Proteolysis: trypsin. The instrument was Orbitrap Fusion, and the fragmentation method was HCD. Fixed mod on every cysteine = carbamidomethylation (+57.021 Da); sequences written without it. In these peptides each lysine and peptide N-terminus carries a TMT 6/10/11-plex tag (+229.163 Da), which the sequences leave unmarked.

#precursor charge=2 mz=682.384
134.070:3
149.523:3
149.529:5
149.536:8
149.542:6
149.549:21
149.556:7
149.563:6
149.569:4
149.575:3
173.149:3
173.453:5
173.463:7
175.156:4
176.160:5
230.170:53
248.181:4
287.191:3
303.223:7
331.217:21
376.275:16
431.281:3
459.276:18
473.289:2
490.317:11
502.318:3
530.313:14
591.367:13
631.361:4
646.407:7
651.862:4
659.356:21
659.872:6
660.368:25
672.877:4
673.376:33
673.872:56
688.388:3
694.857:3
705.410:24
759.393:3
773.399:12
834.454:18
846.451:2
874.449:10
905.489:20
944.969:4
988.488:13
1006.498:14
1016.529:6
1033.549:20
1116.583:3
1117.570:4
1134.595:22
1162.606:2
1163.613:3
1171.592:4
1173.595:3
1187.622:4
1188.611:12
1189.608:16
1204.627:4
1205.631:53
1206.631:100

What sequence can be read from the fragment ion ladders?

Precursor m/z = 682.384, charge = 2+, neutral mass = 1362.753 Da.

y ladder, starting at 19.018 for water plus a proton, read from the C-terminus:
y1 376.275: +357.257 = K(+229.16)
y2 490.317: +114.042 = N
y3 591.367: +101.050 = T
y4 705.410: +114.043 = N
y5 834.454: +129.044 = E
y6 905.489: +71.035 = A
y7 1033.549: +128.060 = Q
The whole peptide (MH+) lies 330.21 above the last y ion, matching T with the terminal +229.16

b-ion series, N-terminus onward, starting at 1.007 (a proton):
b1 331.217: +330.210 = T with the terminal +229.16
b2 459.276: +128.059 = Q
b3 530.313: +71.037 = A
b4 659.356: +129.043 = E
b5 773.399: +114.043 = N
b6 874.449: +101.050 = T
b7 988.488: +114.039 = N
Subtracting water and the last b ion from MH+: 357.26 = K(+229.16)

The spectrum is assigned to TQAENTNK, calculated mass 1362.751 Da.

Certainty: 0.99
Peak labels: tag ion = 230.170 | a1 = 303.223 | b1 = 331.217 | y1 = 376.275 | a2 = 431.281 | b2 = 459.276 | y2-NH3 = 473.289 | y2 = 490.317 | a3 = 502.318 | b3 = 530.313 | y3 = 591.367 | a4 = 631.361 | b4 = 659.356 | prec-H2O 2+ = 673.376 | prec-NH3 2+ = 673.872 | y4-NH3 = 688.388 | y4 = 705.410 | b5 = 773.399 | y5 = 834.454 | a6 = 846.451 | b6 = 874.449 | y6 = 905.489 | b7 = 988.488 | y7-NH3 = 1016.529 | y7 = 1033.549